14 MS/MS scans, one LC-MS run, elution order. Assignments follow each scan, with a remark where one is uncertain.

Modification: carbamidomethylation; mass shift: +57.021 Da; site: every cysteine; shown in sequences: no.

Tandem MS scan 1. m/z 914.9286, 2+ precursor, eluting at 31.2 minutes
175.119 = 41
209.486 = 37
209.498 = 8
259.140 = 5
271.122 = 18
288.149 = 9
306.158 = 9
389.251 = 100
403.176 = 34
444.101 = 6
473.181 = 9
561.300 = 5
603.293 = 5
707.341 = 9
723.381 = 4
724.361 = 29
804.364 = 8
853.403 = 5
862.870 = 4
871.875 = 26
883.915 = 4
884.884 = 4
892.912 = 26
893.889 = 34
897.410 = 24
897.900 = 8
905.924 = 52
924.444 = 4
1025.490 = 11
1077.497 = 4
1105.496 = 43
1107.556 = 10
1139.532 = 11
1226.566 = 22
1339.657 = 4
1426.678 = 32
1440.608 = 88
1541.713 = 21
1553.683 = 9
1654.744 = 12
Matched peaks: y(1) 175.119 | y(3) 389.251 | y(5) 561.300 | y(6) 724.361 | y(7) 853.403 | y(8) 924.444 | y(9) 1025.490 | y(10) 1139.532 | y(11) 1226.566 | y(12) 1339.657 | y(13) 1426.678 | y(14) 1541.713 | b(2) 288.149 | b(3) 403.176 | b(5) 603.293 | b(7) 804.364 | b(10) 1105.496 | b(13) 1440.608 | b(14) 1553.683 | b(15) 1654.744 | y(2)-NH3 259.140 | y(6)-NH3 707.341 | b(2)-NH3 271.122 | b(4)-NH3 473.181 | a(10) 1077.497 | parent-H2O^2+ 905.924
Matches:
#1 MRDSISNTAEYGDLTR - firm
Calculated monoisotopic mass: 1827.8421 Da
Cleavages seen: 13 of 15
Source protein: Ketol-acid reductoisomerase (NADP(+)) (ilvC, P29107)
Position in protein: 247-262
Taxon: Synechocystis sp.
Stretches of unproven order: M1-R2, G12-D13

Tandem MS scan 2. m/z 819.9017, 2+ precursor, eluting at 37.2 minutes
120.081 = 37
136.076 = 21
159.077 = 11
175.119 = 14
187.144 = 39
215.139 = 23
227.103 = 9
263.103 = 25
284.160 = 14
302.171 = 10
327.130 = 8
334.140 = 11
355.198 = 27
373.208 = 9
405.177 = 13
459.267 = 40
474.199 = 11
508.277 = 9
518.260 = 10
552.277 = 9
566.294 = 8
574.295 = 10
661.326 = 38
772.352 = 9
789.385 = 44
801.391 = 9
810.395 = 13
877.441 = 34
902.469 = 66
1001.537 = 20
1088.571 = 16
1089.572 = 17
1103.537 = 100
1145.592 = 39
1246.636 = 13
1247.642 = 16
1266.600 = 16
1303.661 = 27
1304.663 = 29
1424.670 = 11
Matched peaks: y(5) 566.294 | y(8) 877.441 | y(10) 1103.537 | y(10)^2+ 552.277 | y(11) 1266.600 | y(13) 1424.670 | b(2) 215.139 | b(3) 302.171 | b(4) 373.208 | b(3)-H2O 284.160 | b(4)-H2O 355.198 | b(5)-H2O 518.260 | a(2) 187.144 | immonium Y 136.076
Matches:
#1 TISAYPEPDVYAGQK - good
Calculated monoisotopic mass: 1637.7937 Da
Cleavages seen: 6 of 14
Source protein: Slr1177 protein (slr1177, P74704)
Position in protein: 166-180
Taxon: Synechocystis sp.
Stretches of unproven order: T1-I2, P6-E7, P8-V10, Y11-K15

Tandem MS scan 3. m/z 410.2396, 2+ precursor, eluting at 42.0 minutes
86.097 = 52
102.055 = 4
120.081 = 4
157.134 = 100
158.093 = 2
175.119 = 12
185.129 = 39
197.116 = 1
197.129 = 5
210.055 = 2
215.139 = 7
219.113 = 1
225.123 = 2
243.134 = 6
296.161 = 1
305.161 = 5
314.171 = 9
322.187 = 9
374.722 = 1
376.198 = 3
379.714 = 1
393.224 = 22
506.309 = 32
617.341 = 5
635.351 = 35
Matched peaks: y(1) 175.119 | y(2) 322.187 | y(3) 393.224 | y(4) 506.309 | y(5) 635.351 | y(6)^2+ 374.722 | b(2) 185.129 | b(3) 314.171 | y(1)-NH3 158.093 | y(2)-NH3 305.161 | y(3)-NH3 376.198 | y(5)-H2O 617.341 | b(3)-H2O 296.161 | a(2) 157.134 | internal LE-CO 215.139 | internal AF 219.113 | internal LE-H2O 225.123 | internal LE 243.134 | immonium L/I 86.097 | immonium E 102.055 | immonium F 120.081
Matches:
#1 ALELAFR - firm
Calculated monoisotopic mass: 818.4650 Da
Cleavages seen: 6 of 6
Source protein: Phycobiliprotein ApcE (apcE, Q55544)
Position in protein: 342-348
Taxon: Synechocystis sp.
Stretches of unproven order: none

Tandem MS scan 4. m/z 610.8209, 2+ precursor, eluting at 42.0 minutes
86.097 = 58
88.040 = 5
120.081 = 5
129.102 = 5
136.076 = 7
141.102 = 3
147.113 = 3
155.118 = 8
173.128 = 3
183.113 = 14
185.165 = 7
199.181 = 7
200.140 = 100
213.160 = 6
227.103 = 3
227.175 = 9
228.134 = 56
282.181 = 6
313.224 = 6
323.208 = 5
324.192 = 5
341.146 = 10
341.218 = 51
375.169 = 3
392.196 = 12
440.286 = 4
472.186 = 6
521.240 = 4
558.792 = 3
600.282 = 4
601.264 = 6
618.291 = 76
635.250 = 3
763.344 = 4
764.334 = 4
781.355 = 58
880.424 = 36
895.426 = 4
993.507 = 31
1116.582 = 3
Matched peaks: y(1) 147.113 | y(3) 392.196 | y(4) 521.240 | y(5) 618.291 | y(6) 781.355 | y(7) 880.424 | y(8) 993.507 | b(2) 228.134 | b(3) 341.218 | b(4) 440.286 | y(1)-H2O 129.102 | y(3)-NH3 375.169 | y(5)-H2O 600.282 | y(5)-NH3 601.264 | y(6)-H2O 763.344 | y(6)-NH3 764.334 | b(3)-H2O 323.208 | b(3)-NH3 324.192 | a(2) 200.140 | a(3) 313.224 | internal LV-CO 185.165 | internal LL-CO 199.181 | internal LV 213.160 | internal PE 227.103 | internal LL 227.175 | internal PEN 341.146 | internal PENM 472.186 | immonium L/I 86.097 | immonium Y 136.076
Matches:
#1 NLLVYPENMK - firm
Calculated monoisotopic mass: 1219.6271 Da
Cleavages seen: 7 of 9
Source protein: Adenylosuccinate lyase (purB, P74384)
Position in protein: 333-342
Taxon: Synechocystis sp.
Stretches of unproven order: N1-L2, N8-M9

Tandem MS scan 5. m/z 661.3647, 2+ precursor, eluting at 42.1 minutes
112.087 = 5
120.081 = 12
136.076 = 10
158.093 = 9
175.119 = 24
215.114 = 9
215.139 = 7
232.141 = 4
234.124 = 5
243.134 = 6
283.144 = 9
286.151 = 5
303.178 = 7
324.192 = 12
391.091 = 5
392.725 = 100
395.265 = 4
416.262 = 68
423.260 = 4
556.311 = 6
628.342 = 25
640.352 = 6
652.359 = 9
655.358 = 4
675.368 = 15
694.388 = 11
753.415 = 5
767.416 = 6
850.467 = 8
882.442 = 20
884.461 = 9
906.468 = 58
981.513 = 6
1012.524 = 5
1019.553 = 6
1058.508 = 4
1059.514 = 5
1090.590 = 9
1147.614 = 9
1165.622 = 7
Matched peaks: y(1) 175.119 | y(2) 232.141 | y(3) 303.178 | y(4) 416.262 | y(6) 628.342 | y(7)^2+ 392.725 | y(10)^2+ 556.311 | b(3) 324.192 | b(4) 423.260 | b(6) 694.388 | b(8) 906.468 | b(9) 1019.553 | b(10) 1090.590 | b(11) 1147.614 | y(1)-NH3 158.093 | y(2)-NH3 215.114 | y(3)-NH3 286.151 | y(7)-NH3 767.416 | y(8)-NH3 882.442 | y(9)-NH3 981.513 | a(4) 395.265 | parent-H2O^2+ 652.359 | immonium R-NH3 112.087
Matches:
#1 [-17.0265]-QVLVDRPDLAGR - firm
Calculated monoisotopic mass: 1320.7150 Da
Cleavages seen: 9 of 11
Source protein: ATP-dependent zinc metalloprotease FtsH 4 (ftsH4, P73437)
Position in protein: 340-351
Taxon: Synechocystis sp.
Stretches of unproven order: Q1-V2, P7-D8

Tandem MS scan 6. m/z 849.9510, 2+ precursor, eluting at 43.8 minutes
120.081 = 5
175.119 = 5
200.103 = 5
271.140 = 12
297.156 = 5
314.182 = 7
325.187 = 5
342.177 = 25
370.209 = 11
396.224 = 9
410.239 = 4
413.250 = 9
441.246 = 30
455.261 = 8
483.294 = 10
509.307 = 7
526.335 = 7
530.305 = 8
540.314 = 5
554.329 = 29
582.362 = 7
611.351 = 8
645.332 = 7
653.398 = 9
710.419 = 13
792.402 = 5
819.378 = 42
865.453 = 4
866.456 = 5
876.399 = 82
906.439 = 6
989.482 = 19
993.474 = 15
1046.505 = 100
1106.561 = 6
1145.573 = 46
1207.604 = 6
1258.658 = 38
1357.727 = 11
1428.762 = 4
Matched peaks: y(1) 175.119 | y(8) 819.378 | y(9) 876.399 | y(10) 989.482 | y(11) 1046.505 | y(12) 1145.573 | y(13) 1258.658 | y(14) 1357.727 | y(15) 1428.762 | b(3) 200.103 | b(4) 271.140 | b(5) 342.177 | b(6) 441.246 | b(7) 554.329 | b(8) 653.398 | b(9) 710.419 | a(5) 314.182 | a(6) 413.250 | a(7) 526.335 | internal PGAA 297.156 | internal GIGP 325.187
Matches:
#1 AGAAAVLVGIGPGAACTSR - firm
Calculated monoisotopic mass: 1697.8883 Da
Cleavages seen: 10 of 18
Source protein: IMP dehydrogenase subunit (guaB, P73853)
Position in protein: 207-225
Taxon: Synechocystis sp.
Stretches of unproven order: A1-A3, P12-S18

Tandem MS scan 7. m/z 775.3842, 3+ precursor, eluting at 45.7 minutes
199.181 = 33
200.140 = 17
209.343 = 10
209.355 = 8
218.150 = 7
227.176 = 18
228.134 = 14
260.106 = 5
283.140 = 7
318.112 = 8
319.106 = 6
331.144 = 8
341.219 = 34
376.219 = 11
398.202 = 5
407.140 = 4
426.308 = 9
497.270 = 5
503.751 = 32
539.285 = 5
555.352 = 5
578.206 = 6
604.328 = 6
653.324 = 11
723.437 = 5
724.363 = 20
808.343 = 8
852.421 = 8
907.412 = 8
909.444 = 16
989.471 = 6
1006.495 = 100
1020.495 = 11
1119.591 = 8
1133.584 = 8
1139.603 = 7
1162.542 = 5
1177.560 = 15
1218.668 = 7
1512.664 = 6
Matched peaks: y(2) 218.150 | y(4) 376.219 | y(5) 539.285 | y(6) 653.324 | y(7) 724.363 | y(8) 852.421 | y(9) 909.444 | y(10) 1006.495 | y(10)^2+ 503.751 | y(12) 1177.560 | y(15) 1512.664 | b(2) 227.176 | b(3) 341.219 | b(5) 555.352 | y(2)-H2O 200.140 | y(10)-NH3 989.471 | b(7)-H2O 723.437 | a(2) 199.181 | internal IN 228.134 | internal AGM 260.106 | internal PGQ 283.140 | internal M[+15.9949]GN 319.106 | internal AGMM[+15.9949] 407.140
Matches:
#1 IINITSVAGMM[+15.9949]GNPGQANYSAAK - tentative
#2 IINITSVAGM[+15.9949]MGNPGQANYSAAK - speculative
The site of the modification is ambiguous.
Source protein: 3-oxoacyl-[acyl-carrier-protein] reductase (fabG, P73574)
Position in protein: 138-160
Taxon: Synechocystis sp.

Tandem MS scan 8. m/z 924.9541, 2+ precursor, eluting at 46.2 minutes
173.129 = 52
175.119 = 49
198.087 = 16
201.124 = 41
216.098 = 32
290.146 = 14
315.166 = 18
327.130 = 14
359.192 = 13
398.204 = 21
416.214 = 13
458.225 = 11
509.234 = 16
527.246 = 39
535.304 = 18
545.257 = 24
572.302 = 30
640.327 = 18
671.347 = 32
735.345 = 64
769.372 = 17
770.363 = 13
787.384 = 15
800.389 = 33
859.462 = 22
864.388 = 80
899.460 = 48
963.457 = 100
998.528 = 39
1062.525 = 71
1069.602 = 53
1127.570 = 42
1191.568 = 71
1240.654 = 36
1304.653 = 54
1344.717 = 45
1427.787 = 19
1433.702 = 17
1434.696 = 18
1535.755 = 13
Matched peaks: y(1) 175.119 | y(2) 290.146 | y(6) 735.345 | y(7) 864.388 | y(8) 963.457 | y(9) 1062.525 | y(10) 1191.568 | y(11) 1304.653 | y(12) 1433.702 | b(2) 201.124 | b(3) 315.166 | b(4) 416.214 | b(5) 545.257 | b(7) 787.384 | y(6)-CH4SO 671.347 | y(7)-CH4SO 800.389 | y(8)-CH4SO 899.460 | y(9)-CH4SO 998.528 | y(10)-CH4SO 1127.570 | y(11)-CH4SO 1240.654 | b(4)-H2O 398.204 | b(5)-H2O 527.246 | b(6)-H2O 640.327 | b(7)-H2O 769.372 | b(7)-NH3 770.363 | a(2) 173.129 | internal NT-H2O 198.087 | internal NT 216.098 | internal LNTE 458.225 | y(12) 13C 1434.696
Matches:
#1 SLNTELEVVEGM[+15.9949]QIDR - firm
Calculated monoisotopic mass: 1847.8935 Da
Cleavages seen: 11 of 15
Source protein: Chaperonin GroEL 2 (groEL2, P22034)
Position in protein: 180-195
Taxon: Synechocystis sp.
Stretches of unproven order: S1-L2, G11-I14

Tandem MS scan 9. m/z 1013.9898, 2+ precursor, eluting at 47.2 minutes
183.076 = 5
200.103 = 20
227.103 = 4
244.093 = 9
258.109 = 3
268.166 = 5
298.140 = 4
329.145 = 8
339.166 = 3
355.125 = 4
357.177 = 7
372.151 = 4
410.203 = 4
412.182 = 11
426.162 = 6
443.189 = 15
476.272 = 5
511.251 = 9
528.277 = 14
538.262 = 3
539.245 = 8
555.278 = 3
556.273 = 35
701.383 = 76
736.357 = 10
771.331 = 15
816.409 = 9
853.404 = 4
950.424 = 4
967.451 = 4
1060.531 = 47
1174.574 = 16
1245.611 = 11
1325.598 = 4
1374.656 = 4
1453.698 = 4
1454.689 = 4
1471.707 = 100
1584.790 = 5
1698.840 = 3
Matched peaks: y(4) 476.272 | y(6) 701.383 | y(7) 816.409 | y(9) 1060.531 | y(10) 1174.574 | y(11) 1245.611 | y(12) 1374.656 | y(13) 1471.707 | y(13)^2+ 736.357 | y(14) 1584.790 | y(15) 1698.840 | b(2) 200.103 | b(3) 329.145 | b(4) 443.189 | b(5) 556.273 | b(8) 853.404 | b(9) 967.451 | y(13)-H2O 1453.698 | y(13)-NH3 1454.689 | b(2)-NH3 183.076 | b(4)-NH3 426.162 | b(5)-H2O 538.262 | b(5)-NH3 539.245 | b(9)-NH3 950.424 | a(5) 528.277 | internal PE 227.103 | internal EN 244.093 | internal QE 258.109 | internal PEA 298.140 | internal ENL-H2O 339.166 | internal ENL 357.177 | internal QEN 372.151 | internal PEAN 412.182 | internal PQSLE 555.278
Matches:
#1 AQENLPEANPFDPQSLEK - firm
Calculated monoisotopic mass: 2025.9643 Da
Cleavages seen: 11 of 17
Source protein: Heterodisulfide reductase subunit B (hdrB, Q55771)
Position in protein: 167-184
Taxon: Synechocystis sp.
Stretches of unproven order: A1-Q2, P10-F11, P13-Q14, S15-K18

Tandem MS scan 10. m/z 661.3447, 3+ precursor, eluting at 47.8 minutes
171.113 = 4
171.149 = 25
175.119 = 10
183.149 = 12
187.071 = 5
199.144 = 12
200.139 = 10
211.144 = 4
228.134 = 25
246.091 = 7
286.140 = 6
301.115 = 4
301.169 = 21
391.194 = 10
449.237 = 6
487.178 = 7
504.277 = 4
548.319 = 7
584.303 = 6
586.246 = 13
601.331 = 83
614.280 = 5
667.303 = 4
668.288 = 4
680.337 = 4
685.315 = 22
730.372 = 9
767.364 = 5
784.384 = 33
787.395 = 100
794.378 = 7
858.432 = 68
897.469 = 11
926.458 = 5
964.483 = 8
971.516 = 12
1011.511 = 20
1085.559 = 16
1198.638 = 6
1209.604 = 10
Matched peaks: y(1) 175.119 | y(3) 391.194 | y(4) 504.277 | y(5) 601.331 | y(5)^2+ 301.169 | y(6) 730.372 | y(7) 787.395 | y(8) 858.432 | y(9) 971.516 | y(10) 1085.559 | y(11) 1198.638 | b(2) 199.144 | b(6) 614.280 | b(7) 685.315 | b(8) 784.384 | b(9) 897.469 | b(10) 1011.511 | y(5)-NH3 584.303 | b(7)-H2O 667.303 | b(7)-NH3 668.288 | b(8)-NH3 767.364 | a(2) 171.149 | internal AV 171.113 | internal PI-CO 183.149 | internal DA 187.071 | internal IN-CO 200.139 | internal PI 211.144 | internal IN 228.134 | internal DAV 286.140 | internal DGQ 301.115
Matches:
#1 VVDGQDAVINLAGEPISER - firm
Calculated monoisotopic mass: 1981.0116 Da
Cleavages seen: 13 of 18
Source protein: Epimerase family protein slr1223 (slr1223, P73467)
Position in protein: 65-83
Taxon: Synechocystis sp.
Stretches of unproven order: D3-D6, S17-E18

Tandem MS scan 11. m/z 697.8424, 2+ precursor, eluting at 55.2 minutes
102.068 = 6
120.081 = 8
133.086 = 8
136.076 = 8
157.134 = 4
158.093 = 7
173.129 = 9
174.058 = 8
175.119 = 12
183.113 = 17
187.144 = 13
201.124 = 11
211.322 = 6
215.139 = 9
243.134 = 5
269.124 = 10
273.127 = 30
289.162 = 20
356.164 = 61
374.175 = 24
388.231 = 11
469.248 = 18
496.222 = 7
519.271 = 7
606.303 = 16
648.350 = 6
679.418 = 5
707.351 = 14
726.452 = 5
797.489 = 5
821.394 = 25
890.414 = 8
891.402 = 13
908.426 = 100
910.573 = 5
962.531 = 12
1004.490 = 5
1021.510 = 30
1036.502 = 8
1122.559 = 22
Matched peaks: y(1) 175.119 | y(3) 289.162 | y(4) 388.231 | y(5) 519.271 | y(6) 606.303 | y(7) 707.351 | y(8) 821.394 | y(9) 908.426 | y(10) 1021.510 | y(11) 1122.559 | b(1) 174.058 | b(2) 273.127 | b(3) 374.175 | y(1)-NH3 158.093 | y(9)-H2O 890.414 | y(9)-NH3 891.402 | y(10)-NH3 1004.490 | b(3)-H2O 356.164 | b(4)-H2O 469.248 | internal VT-CO 173.129 | internal VT-H2O 183.113 | internal TL-CO 187.144 | internal VT 201.124 | internal TL 215.139
Matches:
#1 [+42.0106]-MVTLSNTSMVGGR - firm
Calculated monoisotopic mass: 1393.6694 Da
Cleavages seen: 11 of 12
Source protein: Photosystem II CP43 reaction center protein (psbC, P09193)
Position in protein: 1-13
Taxon: Synechocystis sp.
Stretches of unproven order: none

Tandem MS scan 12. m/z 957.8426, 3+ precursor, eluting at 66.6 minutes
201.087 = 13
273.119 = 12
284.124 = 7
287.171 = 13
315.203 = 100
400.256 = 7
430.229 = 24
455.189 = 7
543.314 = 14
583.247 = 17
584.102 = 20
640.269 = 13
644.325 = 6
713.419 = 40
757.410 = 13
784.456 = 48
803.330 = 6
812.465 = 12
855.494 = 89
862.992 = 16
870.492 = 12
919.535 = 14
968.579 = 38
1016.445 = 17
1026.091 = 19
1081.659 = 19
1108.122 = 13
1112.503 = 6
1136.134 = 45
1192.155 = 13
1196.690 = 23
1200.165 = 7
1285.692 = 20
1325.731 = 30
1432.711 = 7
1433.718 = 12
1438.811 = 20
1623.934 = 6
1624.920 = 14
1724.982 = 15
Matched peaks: y(3) 315.203 | y(4) 430.229 | y(5) 543.314 | y(7) 713.419 | y(8) 784.456 | y(9) 855.494 | y(10) 968.579 | y(11) 1081.659 | y(12) 1196.690 | y(13) 1325.731 | y(14) 1438.811 | y(16) 1623.934 | y(16)^2+ 812.465 | y(17) 1724.982 | y(17)^2+ 862.992 | y(18)^2+ 919.535 | y(20)^2+ 1026.091 | y(22)^2+ 1136.134 | y(23)^2+ 1200.165 | y(25)^2+ 1285.692 | b(2) 201.087 | b(3)-H2O 284.124 | b(5)-H2O 455.189 | b(6)-H2O 583.247 | b(7)-H2O 640.269 | b(8)-H2O 803.330 | b(10)-H2O 1016.445 | internal TGN 273.119 | internal TGK 287.171 | internal ITGK 400.256
Matches:
#1 EATGNQGYNVITGKIEDLIAAGIIDPAK - firm
Calculated monoisotopic mass: 2870.5026 Da
Cleavages seen: 19 of 27
Source protein: Chaperonin GroEL 2 (groEL2, P22034)
Position in protein: 473-500
Taxon: Synechocystis sp.
Stretches of unproven order: E1-A2, G4-N5, G7-Y8, N9-V10, G13-K14, G22-I23, P26-K28

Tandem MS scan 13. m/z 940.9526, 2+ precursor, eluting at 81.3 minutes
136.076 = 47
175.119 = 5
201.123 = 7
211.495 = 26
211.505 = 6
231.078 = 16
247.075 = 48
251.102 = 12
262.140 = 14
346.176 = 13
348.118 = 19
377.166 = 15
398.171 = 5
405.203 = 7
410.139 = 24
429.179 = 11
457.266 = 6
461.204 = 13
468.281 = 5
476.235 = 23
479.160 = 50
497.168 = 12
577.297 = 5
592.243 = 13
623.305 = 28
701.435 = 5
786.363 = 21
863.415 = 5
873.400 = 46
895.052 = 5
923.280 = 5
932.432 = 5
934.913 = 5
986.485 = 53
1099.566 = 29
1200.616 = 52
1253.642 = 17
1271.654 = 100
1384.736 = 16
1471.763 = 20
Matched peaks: y(2) 262.140 | y(3) 377.166 | y(4) 476.235 | y(5) 623.305 | y(6) 786.363 | y(7) 873.400 | y(8) 986.485 | y(9) 1099.566 | y(10) 1200.616 | y(11) 1271.654 | y(12) 1384.736 | y(13) 1471.763 | b(2) 247.075 | b(3) 410.139 | b(4) 497.168 | y(11)-H2O 1253.642 | b(4)-H2O 479.160 | b(5)-H2O 592.243 | parent-NH3^2+ 932.432 | internal SI 201.123 | internal YS 251.102 | internal SYF 398.171 | immonium Y 136.076
Matches:
#1 MDYSIATLLSYFVDDK - firm
Calculated monoisotopic mass: 1879.8914 Da
Cleavages seen: 13 of 15
Source protein: Acetazolamide conferring resistance protein zam (zam, Q46363)
Position in protein: 1-16
Taxon: Synechocystis sp.
Stretches of unproven order: M1-D2, D15-K16

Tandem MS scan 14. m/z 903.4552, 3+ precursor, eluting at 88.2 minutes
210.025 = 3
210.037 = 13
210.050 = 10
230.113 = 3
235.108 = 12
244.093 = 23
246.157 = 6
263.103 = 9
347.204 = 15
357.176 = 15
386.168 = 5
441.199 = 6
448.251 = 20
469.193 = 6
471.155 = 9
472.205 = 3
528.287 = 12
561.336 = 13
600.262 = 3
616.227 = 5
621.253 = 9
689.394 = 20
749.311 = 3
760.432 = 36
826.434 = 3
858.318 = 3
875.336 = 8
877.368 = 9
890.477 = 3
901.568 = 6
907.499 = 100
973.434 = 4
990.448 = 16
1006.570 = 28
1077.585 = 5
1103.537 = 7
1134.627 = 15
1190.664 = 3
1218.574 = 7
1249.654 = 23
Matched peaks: y(2) 246.157 | y(3) 347.204 | y(4) 448.251 | y(5) 561.336 | y(6) 689.394 | y(7) 760.432 | y(8) 907.499 | y(9) 1006.570 | y(10) 1134.627 | y(11) 1249.654 | b(2) 263.103 | b(5) 621.253 | b(6) 749.311 | b(7) 877.368 | b(8) 990.448 | b(9) 1103.537 | b(10) 1218.574 | y(8)-NH3 890.477 | b(8)-NH3 973.434 | a(2) 235.108 | internal TQ 230.113 | internal DQ 244.093 | internal LDQ 357.176 | internal QEQ 386.168 | internal DQLD 472.205
Matches:
#1 DFTQEQQLLDQLDQVFAQITTAR - firm
Calculated monoisotopic mass: 2707.3453 Da
Cleavages seen: 17 of 22
Source protein: Protease (pqqE, P74305)
Position in protein: 120-142
Taxon: Synechocystis sp.
Stretches of unproven order: D1-F2, T3-E5, Q11-L12, A22-R23

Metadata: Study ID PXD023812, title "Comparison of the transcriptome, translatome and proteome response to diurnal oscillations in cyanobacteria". The material is from Synechocystis sp. PCC 6803 substr. GT-I. The digesting enzyme was trypsin. Recorded with HCD fragmentation (instrument: Q Exactive HF).